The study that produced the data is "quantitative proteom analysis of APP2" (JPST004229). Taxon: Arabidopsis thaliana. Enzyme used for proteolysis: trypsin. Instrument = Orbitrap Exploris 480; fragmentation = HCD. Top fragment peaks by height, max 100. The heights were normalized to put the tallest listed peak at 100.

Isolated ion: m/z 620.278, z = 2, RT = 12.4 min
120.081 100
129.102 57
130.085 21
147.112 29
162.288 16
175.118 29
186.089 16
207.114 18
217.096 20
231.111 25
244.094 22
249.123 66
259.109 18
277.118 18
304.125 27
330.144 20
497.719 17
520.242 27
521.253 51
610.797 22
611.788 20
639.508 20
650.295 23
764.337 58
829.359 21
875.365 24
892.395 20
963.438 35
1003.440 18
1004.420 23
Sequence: EFAQNETDSAK, secure, 99%
Neutral mass: 1238.541 Da
Order not fixed by the main ion series: E1-F2, T7-A10
Labelled peaks:
m/z 120.081: imm(F)
m/z 129.102: y1-H2O
m/z 130.085: y1-NH3
m/z 147.112: y1
m/z 249.123: a2
m/z 259.109: b2-H2O
m/z 277.118: b2
m/z 330.144: b3-H2O
m/z 521.253: y5
m/z 650.295: y6
m/z 764.337: y7
m/z 875.365: y8-NH3
m/z 892.395: y8
m/z 963.438: y9